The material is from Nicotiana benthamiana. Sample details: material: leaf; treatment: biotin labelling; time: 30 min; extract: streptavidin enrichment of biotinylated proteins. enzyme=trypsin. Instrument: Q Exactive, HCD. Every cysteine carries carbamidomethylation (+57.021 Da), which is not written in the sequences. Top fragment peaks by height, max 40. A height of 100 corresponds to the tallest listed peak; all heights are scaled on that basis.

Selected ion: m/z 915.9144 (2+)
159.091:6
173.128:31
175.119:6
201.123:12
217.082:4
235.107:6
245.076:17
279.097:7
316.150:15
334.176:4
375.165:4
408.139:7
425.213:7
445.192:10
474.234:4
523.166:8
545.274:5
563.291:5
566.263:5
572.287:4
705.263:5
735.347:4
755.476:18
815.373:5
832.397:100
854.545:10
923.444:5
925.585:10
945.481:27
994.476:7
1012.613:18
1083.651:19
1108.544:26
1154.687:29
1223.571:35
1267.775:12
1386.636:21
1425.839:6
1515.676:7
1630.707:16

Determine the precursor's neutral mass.
1829.814 Da; that is (m/z − 1.00728) times 2.

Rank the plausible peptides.
SIDEYDYLPYFYSR
Estimated confidence: almost certain
Other possibilities: none found

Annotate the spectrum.
y6 at 832.40 | y9 at 1223.57 | a2 at 173.13 | y7 at 945.48 | y8 at 1108.54 | y10 at 1386.64 | int DE at 245.08 | y12 at 1630.71 | b3 at 316.15 | b2 at 201.12 | b4 at 445.19 | int DEYD at 523.17 | int DEY at 408.14 | y11 at 1515.68 | y3 at 425.21 | int YD at 279.10 | y1 at 175.12 | y6-NH3 at 815.37 | int DE-CO at 217.08 | y4 at 572.29 | y5 at 735.35

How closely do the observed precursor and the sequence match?
The theoretical value, m/z 915.9147, yields a relative error of -0.3 ppm.

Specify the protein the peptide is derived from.
monodehydroascorbate reductase (NADH) (LOC104243374, A0A1U7Y148, Nicotiana sylvestris), residues 337 to 350 (shared; other genes: 2).